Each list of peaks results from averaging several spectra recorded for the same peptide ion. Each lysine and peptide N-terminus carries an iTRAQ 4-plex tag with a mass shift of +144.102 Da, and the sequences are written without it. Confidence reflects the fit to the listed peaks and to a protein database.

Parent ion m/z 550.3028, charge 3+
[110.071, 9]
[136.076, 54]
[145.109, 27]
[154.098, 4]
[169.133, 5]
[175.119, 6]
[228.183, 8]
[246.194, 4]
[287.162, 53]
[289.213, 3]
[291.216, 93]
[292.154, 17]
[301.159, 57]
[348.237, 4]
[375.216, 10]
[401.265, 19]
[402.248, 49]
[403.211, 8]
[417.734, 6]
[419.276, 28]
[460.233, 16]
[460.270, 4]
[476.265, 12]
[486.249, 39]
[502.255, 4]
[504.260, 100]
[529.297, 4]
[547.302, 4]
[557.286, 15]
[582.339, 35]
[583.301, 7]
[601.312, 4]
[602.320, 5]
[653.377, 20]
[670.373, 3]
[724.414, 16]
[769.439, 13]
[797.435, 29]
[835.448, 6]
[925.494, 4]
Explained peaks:
291.216: y1 +K
419.276: y2 +Q
582.339: y3 +Y
653.377: y4 +A
724.414: y5 +A
403.211: b2 +E(pyro)F
504.260: b3 +T
601.312: b4 +P
797.435: b6 +PV
925.494: b7 +Q
401.265: y2-H2O
402.248: y2-NH3
835.448: y6-NH3
486.249: b3-H2O
583.301: b4-H2O
375.216: a2
769.439: a6
136.076: imm(Y)
145.109: whole tag
Best match: E(pyro)FTPPVQAAYQK, secure
PTMs: cyclisation to pyroglutamate on E1; Molecular formula: C72[13C]6H117N17[15N]2O20; Theoretical neutral mass: 1647.8864 Da; Matched intensity: 70%; Backbone bonds with an ion: 9 of 11; Order not shown by the fragments: E1-F2, P5-V6

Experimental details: Organism of origin: Plasmodium falciparum. How were the ions fragmented? By HCD.